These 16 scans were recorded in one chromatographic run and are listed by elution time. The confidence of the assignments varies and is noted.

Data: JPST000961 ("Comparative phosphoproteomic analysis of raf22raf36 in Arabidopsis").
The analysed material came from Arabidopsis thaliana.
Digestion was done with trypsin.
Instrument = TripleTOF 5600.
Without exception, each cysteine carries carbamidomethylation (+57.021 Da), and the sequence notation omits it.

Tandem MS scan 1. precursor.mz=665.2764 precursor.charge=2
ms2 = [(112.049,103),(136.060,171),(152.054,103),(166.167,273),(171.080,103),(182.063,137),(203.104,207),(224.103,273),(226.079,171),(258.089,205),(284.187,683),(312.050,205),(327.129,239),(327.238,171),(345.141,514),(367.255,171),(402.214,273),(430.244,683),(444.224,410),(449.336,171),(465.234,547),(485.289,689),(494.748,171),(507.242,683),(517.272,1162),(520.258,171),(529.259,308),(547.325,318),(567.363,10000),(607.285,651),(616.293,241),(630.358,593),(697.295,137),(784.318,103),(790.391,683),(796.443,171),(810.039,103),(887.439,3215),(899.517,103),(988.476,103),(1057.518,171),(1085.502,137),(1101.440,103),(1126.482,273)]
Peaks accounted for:
* 430.244 = y4
* 517.272 = y5
* 630.358 = y6
* 790.391 = y7
* 887.439 = y8
* 444.224 = y8²⁺
* 494.748 = y9²⁺
* 1057.518 = y10-H3PO4
* 529.259 = y10-H3PO4²⁺
* 345.141 = b4-H3PO4
* 616.293 = parent-H3PO4²⁺
Top hit: SSS(+79.97)TPCLSPTGR 0.85 / S(+79.97)SSTPCLSPTGR 0.05 / SS(+79.97)STPCLSPTGR 0.05
The fragments leave the site open.
Mass error: -3.7 ppm; Share of listed intensity explained: 31%

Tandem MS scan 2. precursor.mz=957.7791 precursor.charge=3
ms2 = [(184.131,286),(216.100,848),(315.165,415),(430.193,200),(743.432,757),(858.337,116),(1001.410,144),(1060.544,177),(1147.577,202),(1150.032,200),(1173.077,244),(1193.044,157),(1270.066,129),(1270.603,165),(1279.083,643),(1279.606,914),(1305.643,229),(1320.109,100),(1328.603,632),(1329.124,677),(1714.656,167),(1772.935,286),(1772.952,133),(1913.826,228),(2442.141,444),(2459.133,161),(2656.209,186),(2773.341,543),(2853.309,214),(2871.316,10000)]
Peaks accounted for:
* 743.432 = y6
* 1060.544 = y9
* 1147.577 = y10
* 1305.643 = y12
* 1772.935 = y16
* 1193.044 = y21²⁺
* 2442.141 = y22
* 1279.083 = y23²⁺
* 2656.209 = y24
* 1328.603 = y24²⁺
* 216.100 = b2
* 315.165 = b3
* 430.193 = b4
* 2459.133 = y23-H3PO4
* 1270.066 = y23-H2O²⁺
* 1279.606 = y24-H3PO4²⁺
* 1320.109 = y24-NH3²⁺
* 1001.410 = b10-H3PO4
* 2871.316 = parent
Top hit: SQVDGSTEQS(+79.97)PKLESASSTEPEELKK 0.60 / SQVDGS(+79.97)TEQSPKLESASSTEPEELKK 0.20 / SQVDGST(+79.97)EQSPKLESASSTEPEELKK 0.10
The fragments leave the site open.

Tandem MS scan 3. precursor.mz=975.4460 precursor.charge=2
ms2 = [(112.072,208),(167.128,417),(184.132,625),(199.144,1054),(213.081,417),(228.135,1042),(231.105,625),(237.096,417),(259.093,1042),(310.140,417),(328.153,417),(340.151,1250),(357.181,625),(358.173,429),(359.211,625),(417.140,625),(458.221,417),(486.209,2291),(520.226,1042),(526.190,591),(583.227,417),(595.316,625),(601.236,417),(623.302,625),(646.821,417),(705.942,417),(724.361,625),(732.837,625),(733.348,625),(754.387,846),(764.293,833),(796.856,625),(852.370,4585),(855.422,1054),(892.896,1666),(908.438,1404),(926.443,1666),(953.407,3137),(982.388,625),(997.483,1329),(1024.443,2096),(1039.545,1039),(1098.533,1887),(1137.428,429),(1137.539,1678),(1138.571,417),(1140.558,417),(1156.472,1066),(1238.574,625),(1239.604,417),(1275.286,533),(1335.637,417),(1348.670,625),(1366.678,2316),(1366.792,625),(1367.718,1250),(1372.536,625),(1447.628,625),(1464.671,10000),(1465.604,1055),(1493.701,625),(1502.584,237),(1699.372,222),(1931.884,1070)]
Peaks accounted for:
* 359.211 = y3
* 852.370 = y7
* 953.407 = y8
* 1024.443 = y9
* 1137.539 = y10
* 1238.574 = y11
* 1464.671 = y13
* 732.837 = y13²⁺
* 796.856 = y14²⁺
* 259.093 = b2
* 926.443 = b8
* 997.483 = b9
* 1098.533 = b10
* 754.387 = y7-H3PO4
* 855.422 = y8-H3PO4
* 1039.545 = y10-H3PO4
* 1366.678 = y13-H3PO4
* 1447.628 = y13-NH3
* 340.151 = b3-H2O
* 908.438 = b8-H2O
* 1493.701 = b14-H3PO4
* 228.135 = internal VQ
* 310.140 = internal PET-H2O
* 328.153 = internal PET
Top hit: EEVQPETLATPTQS(+79.97)PSR 0.80 / EEVQPETLATPT(+79.97)QSPSR 0.10 / EEVQPETLATPTQSPS(+79.97)R 0.05
The fragments leave the site open.

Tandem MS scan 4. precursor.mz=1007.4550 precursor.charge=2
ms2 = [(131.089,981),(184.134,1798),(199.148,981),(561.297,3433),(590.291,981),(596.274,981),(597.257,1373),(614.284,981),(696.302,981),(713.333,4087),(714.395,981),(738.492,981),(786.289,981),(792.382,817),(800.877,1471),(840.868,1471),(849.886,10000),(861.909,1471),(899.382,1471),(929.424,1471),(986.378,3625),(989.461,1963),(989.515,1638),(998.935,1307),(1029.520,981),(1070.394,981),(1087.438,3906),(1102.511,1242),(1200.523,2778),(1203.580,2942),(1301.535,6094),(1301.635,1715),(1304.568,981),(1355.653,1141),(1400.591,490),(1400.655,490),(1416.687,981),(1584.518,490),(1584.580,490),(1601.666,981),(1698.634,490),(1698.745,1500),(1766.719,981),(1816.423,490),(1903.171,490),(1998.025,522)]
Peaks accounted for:
* 561.297 = y5
* 986.378 = y9
* 1087.438 = y10
* 1200.523 = y11
* 1400.655 = y13
* 1698.745 = y16
* 849.886 = y16²⁺
* 614.284 = b6
* 713.333 = b7
* 1766.719 = b17
* 989.461 = y10-H3PO4
* 1070.394 = y10-NH3
* 1203.580 = y12-H3PO4
* 1416.687 = y14-H3PO4
* 840.868 = y16-H2O²⁺
* 596.274 = b6-H2O
* 597.257 = b6-NH3
* 1355.653 = b14-H3PO4
* 998.935 = parent-NH3²⁺
Top hit: TDVPSNVTLTSNGS(+79.97)PSETK 0.90
Mass error: +0.7 ppm; Share of listed intensity explained: 58%

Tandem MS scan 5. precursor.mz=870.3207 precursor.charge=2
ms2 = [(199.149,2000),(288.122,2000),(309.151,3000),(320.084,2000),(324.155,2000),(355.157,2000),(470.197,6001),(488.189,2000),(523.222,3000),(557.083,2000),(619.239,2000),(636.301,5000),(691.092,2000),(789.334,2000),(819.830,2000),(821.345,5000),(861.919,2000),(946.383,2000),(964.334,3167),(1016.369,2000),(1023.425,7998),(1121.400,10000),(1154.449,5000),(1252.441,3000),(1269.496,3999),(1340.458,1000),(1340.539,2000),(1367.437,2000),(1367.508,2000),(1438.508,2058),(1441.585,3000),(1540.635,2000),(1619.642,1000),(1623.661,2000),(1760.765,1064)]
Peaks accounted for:
* 1121.400 = y9
* 1252.441 = y10
* 1438.508 = y12
* 619.239 = b6
* 1016.369 = y8-H2O
* 1023.425 = y9-H3PO4
* 1154.449 = y10-H3PO4
* 1269.496 = y11-H3PO4
* 1340.539 = y12-H3PO4
* 1441.585 = y13-H3PO4
* 355.157 = b4-H2O
Top hit: EATADMSEEFS(+79.97)EGEK 0.90
Mass error: -0.7 ppm; Share of listed intensity explained: 43%; Taxon: Arabidopsis thaliana

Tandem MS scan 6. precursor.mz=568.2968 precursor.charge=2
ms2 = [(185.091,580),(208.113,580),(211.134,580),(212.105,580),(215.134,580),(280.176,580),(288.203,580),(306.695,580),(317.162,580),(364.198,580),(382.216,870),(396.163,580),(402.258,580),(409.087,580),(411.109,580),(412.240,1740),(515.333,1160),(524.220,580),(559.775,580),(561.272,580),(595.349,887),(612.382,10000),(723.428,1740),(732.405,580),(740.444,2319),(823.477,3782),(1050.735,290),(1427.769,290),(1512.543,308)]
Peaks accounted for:
* 288.203 = y2
* 515.333 = y4
* 612.382 = y5
* 306.695 = y5²⁺
* 740.444 = y6
* 524.220 = b4
* 595.349 = y5-NH3
* 723.428 = y6-NH3
* 823.477 = y7-H3PO4
* 412.240 = y7-H3PO4²⁺
* 559.775 = parent-NH3²⁺
Top hit: ITT(+79.97)QPINIR 0.98
Mass error: -0.7 ppm; Share of listed intensity explained: 71%

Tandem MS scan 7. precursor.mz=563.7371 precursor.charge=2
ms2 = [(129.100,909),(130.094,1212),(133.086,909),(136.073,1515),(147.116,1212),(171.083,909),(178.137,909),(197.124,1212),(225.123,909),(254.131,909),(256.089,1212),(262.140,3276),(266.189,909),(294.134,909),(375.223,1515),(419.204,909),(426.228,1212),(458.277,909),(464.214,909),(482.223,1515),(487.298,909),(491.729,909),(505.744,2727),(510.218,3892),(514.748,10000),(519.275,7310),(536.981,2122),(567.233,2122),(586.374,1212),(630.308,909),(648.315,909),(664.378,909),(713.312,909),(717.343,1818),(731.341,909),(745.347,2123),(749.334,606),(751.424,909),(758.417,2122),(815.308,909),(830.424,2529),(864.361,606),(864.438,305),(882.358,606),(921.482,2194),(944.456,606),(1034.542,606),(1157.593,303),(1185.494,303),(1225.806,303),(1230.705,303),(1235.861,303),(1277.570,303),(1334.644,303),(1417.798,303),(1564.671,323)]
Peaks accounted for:
* 147.116 = y1
* 262.140 = y2
* 375.223 = y3
* 519.275 = y5
* 648.315 = y6
* 815.308 = y7
* 630.308 = y6-H2O
* 717.343 = y7-H3PO4
* 830.424 = y8-H3PO4
* 510.218 = b5-H3PO4
* 567.233 = b6-H3PO4
* 514.748 = parent-H3PO4²⁺
Top hit: (-17.03)-QSLS(+79.97)EGSLDK 0.99
Mass error: +0.5 ppm; Share of listed intensity explained: 46%

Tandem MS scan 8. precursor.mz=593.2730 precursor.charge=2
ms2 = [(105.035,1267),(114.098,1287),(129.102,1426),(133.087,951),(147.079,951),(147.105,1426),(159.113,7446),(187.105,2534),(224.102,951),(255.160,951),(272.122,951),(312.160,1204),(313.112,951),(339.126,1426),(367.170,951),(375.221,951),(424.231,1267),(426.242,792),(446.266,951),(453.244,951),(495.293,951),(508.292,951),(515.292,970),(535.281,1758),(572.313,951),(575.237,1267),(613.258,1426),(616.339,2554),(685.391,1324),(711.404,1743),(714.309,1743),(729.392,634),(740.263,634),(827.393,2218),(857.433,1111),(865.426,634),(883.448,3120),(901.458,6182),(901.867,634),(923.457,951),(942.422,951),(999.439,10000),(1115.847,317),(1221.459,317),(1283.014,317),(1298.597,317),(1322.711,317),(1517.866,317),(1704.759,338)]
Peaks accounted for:
* 375.221 = y3
* 446.266 = y4
* 613.258 = y5
* 714.309 = y6
* 827.393 = y7
* 942.422 = y8
* 999.439 = y9
* 187.105 = b2
* 129.102 = y1-H2O
* 515.292 = y5-H3PO4
* 616.339 = y6-H3PO4
* 901.458 = y9-H3PO4
* 159.113 = a2
* 272.122 = internal VGD
Top hit: SVGDLTS(+79.97)ADLK 0.98
Mass error: -1.0 ppm; Share of listed intensity explained: 54%; Taxon: Arabidopsis thaliana

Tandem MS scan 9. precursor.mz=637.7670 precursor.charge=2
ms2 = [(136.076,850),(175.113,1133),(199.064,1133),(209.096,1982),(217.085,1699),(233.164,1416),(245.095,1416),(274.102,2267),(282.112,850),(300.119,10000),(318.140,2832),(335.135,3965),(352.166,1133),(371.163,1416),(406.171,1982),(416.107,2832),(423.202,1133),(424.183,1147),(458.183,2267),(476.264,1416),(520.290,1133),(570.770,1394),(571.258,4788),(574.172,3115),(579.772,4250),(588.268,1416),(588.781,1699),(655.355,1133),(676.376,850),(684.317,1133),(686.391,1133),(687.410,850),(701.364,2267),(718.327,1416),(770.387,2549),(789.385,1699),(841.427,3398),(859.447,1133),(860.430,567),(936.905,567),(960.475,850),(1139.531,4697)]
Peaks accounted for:
* 416.107 = y3
* 574.172 = y5
* 588.268 = b6
* 701.364 = b7
* 859.447 = b9
* 960.475 = b10
* 217.085 = y2-H3PO4
* 209.096 = b2-NH3
* 352.166 = b4-H2O
* 423.202 = b5-H2O
* 424.183 = b5-NH3
* 571.258 = b6-NH3
* 770.387 = b8-H2O
* 841.427 = b9-H2O
* 588.781 = parent-H3PO4²⁺
Top hit: QPGSAFISATS(+79.97)E 0.85
Mass error: -2.6 ppm; Share of listed intensity explained: 37%

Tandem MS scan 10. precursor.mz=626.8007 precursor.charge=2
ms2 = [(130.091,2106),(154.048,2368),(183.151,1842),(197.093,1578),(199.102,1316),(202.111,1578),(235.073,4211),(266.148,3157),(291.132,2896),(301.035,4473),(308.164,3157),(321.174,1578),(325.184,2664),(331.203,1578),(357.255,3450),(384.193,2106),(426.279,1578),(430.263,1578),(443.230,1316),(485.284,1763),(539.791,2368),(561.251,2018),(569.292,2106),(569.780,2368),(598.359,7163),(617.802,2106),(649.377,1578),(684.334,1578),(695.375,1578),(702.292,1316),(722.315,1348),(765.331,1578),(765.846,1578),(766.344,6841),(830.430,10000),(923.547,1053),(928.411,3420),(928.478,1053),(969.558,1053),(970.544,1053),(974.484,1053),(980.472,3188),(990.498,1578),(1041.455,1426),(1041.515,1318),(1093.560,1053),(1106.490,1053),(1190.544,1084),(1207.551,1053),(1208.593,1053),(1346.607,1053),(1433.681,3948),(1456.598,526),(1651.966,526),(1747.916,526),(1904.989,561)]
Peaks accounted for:
* 357.255 = y3
* 598.359 = y6
* 928.411 = y8
* 1041.515 = y9
* 569.780 = y10²⁺
* 325.184 = b3
* 1106.490 = b10
* 426.279 = y4-H2O
* 830.430 = y8-H3PO4
* 308.164 = b3-NH3
* 617.802 = parent-H2O²⁺
Top hit: NPIYS(+79.97)PGSPIK 0.95
Mass error: -2.6 ppm; Share of listed intensity explained: 32%; Taxon: Arabidopsis thaliana

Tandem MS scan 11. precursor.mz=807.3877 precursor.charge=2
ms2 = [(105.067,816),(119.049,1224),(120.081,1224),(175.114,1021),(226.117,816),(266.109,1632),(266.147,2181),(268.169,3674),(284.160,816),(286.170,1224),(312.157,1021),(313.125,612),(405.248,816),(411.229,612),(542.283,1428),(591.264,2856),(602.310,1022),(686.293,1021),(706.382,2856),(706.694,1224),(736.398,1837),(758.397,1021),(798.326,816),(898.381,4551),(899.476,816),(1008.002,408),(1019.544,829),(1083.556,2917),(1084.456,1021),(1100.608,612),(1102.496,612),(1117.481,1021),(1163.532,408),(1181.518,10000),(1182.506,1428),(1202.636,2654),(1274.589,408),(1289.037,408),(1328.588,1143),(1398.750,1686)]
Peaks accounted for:
* 686.293 = y5
* 898.381 = y7
* 1084.456 = y9
* 1181.518 = y10
* 591.264 = y10²⁺
* 1328.588 = y11
* 286.170 = b3
* 899.476 = y8-H3PO4
* 1083.556 = y10-H3PO4
* 1163.532 = y10-H2O
* 542.283 = y10-H3PO4²⁺
* 268.169 = b3-H2O
* 758.397 = parent-H3PO4²⁺
* 266.147 = internal PSV-H2O
* 284.160 = internal PSV
* 120.081 = immonium F
Top hit: VSVFPSVPDM(+15.99)S(+79.97)PKK 0.90
Mass error: +2.3 ppm; Share of listed intensity explained: 58%

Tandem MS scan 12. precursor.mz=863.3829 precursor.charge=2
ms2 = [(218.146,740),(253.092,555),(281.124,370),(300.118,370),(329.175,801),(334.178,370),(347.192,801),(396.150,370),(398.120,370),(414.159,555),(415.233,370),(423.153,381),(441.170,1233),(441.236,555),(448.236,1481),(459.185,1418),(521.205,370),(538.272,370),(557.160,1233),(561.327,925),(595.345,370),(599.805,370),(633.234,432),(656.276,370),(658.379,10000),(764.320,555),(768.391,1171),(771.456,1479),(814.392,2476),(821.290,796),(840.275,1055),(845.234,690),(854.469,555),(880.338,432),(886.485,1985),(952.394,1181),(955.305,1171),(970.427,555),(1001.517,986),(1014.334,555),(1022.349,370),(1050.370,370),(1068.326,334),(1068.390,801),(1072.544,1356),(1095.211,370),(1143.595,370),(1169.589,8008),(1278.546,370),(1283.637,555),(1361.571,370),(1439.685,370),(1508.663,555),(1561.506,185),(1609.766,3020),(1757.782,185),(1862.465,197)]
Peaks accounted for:
* 218.146 = y2
* 347.192 = y3
* 448.236 = y4
* 561.327 = y5
* 658.379 = y6
* 771.456 = y7
* 886.485 = y8
* 1001.517 = y9
* 1072.544 = y10
* 1169.589 = y11
* 1283.637 = y12
* 557.160 = b5
* 840.275 = b8
* 955.305 = b9
* 1068.390 = b10
* 1278.546 = b12
* 1439.685 = y14-H3PO4
* 459.185 = b5-H3PO4
* 970.427 = b10-H3PO4
* 1050.370 = b10-H2O
* 1361.571 = b13-H2O
* 814.392 = parent-H3PO4²⁺
* 441.236 = internal PLTE
Top hit: STS(+79.97)SNPADDIPLTEAK 0.25 / STSS(+79.97)NPADDIPLTEAK 0.25 / S(+79.97)TSSNPADDIPLTEAK 0.20 / ST(+79.97)SSNPADDIPLTEAK 0.20
The fragments leave the site open.

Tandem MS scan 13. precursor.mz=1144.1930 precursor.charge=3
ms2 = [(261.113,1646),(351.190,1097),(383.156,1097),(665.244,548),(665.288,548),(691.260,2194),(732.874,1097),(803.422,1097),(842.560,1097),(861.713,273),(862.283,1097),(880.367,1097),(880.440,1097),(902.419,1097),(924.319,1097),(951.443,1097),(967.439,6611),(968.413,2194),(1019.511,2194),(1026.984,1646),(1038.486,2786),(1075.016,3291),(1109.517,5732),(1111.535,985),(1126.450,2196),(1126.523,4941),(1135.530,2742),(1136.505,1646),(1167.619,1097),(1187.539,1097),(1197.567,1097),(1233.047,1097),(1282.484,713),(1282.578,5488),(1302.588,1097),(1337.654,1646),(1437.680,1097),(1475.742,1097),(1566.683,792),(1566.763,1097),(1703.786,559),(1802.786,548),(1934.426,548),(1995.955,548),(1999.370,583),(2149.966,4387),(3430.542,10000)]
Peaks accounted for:
* 967.439 = y9
* 1038.486 = y10
* 1109.517 = y11
* 1437.680 = y14
* 1566.763 = y15
* 1075.016 = y20²⁺
* 1475.742 = y27²⁺
* 691.260 = b6
* 1282.578 = b11
* 383.156 = b4-H3PO4
* 803.422 = b8-H3PO4
* 1111.535 = parent-H3PO4³⁺
* 3430.542 = parent
Top hit: S(+79.97)SPEPLPIAYFPPCEVETQVAASSDVNNGFK 0.40 / SS(+79.97)PEPLPIAYFPPCEVETQVAASSDVNNGFK 0.40 / SSPEPLPIAY(+79.97)FPPCEVETQVAASSDVNNGFK 0.10
The fragments leave the site open.

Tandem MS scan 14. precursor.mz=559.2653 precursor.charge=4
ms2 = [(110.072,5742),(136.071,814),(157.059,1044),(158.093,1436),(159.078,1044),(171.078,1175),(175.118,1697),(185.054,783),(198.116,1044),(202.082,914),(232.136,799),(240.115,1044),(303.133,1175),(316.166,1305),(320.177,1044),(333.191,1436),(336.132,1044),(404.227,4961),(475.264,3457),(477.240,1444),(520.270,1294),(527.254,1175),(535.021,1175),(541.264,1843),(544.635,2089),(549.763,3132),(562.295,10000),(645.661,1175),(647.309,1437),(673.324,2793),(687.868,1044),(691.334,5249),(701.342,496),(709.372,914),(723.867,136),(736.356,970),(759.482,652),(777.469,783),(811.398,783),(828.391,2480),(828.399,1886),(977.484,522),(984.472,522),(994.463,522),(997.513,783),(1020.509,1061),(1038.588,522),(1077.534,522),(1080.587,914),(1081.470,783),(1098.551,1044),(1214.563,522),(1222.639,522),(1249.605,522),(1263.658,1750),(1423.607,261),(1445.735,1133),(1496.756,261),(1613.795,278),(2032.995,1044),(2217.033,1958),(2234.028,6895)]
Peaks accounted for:
* 175.118 = y1
* 232.136 = y2
* 333.191 = y3
* 404.227 = y4
* 475.264 = y5
* 562.295 = y6
* 691.334 = y7
* 828.399 = y8
* 2032.995 = y18
* 202.082 = b2
* 303.133 = b3
* 158.093 = y1-NH3
* 316.166 = y3-NH3
* 673.324 = y7-H2O
* 1020.509 = y10-H2O
* 687.868 = y13-H3PO4²⁺
* 185.054 = b2-NH3
* 549.763 = b10-H3PO4²⁺
* 1445.735 = b13-H3PO4
* 2234.028 = parent
* 159.078 = internal SA
* 110.072 = immonium H
Top hit: SNTSDTRPRT(+79.97)PIHESAATGR 0.85 / SNTS(+79.97)DTRPRTPIHESAATGR 0.05
The fragments leave the site open.
Mass error: +3.8 ppm; Share of listed intensity explained: 61%

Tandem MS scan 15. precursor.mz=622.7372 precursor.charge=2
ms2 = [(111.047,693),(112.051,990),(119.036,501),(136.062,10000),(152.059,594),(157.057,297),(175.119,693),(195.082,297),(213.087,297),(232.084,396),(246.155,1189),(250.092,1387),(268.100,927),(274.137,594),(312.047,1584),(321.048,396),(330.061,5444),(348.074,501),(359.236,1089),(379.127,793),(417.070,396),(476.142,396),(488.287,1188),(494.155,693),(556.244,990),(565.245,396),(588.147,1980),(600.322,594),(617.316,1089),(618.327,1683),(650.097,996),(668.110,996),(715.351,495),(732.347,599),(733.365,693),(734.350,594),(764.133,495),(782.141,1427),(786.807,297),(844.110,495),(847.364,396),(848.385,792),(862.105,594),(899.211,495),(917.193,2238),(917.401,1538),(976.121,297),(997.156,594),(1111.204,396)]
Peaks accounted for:
* 175.119 = y1
* 246.155 = y2
* 359.236 = y3
* 488.287 = y4
* 617.316 = y5
* 732.347 = y6
* 847.364 = y7
* 917.401 = y8-NH3
* 213.087 = b2-H3PO4
Top hit: ET(+79.97)SDDEELAR 0.50 / ETS(+79.97)DDEELAR 0.45
The fragments leave the site open.

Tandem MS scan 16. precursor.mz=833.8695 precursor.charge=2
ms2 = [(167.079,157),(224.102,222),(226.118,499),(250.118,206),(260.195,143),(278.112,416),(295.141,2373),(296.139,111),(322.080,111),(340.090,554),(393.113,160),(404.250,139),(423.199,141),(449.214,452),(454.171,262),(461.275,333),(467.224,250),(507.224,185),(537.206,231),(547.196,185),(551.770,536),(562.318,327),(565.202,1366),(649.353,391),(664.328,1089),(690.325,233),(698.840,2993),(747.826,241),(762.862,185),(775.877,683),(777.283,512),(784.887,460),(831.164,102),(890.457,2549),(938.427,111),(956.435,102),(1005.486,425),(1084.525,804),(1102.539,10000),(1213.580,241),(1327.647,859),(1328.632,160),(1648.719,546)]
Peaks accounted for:
* 260.195 = y2
* 404.250 = y4
* 461.275 = y5
* 562.318 = y6
* 649.353 = y7
* 890.457 = y10
* 1005.486 = y11
* 1102.539 = y12
* 551.770 = y12²⁺
* 1327.647 = y14
* 664.328 = y14²⁺
* 747.826 = y15²⁺
* 340.090 = b3
* 565.202 = b5
* 777.283 = b7
* 1084.525 = y12-H2O
* 1213.580 = y13-NH3
* 698.840 = y15-H3PO4²⁺
* 322.080 = b3-H2O
* 467.224 = b5-H3PO4
* 547.196 = b5-H2O
* 537.206 = a5
* 784.887 = parent-H3PO4²⁺
* 226.118 = internal PQ
Top hit: ATS(+79.97)PQPDGPSSTGGSLK 0.99
Mass error: -0.2 ppm; Share of listed intensity explained: 79%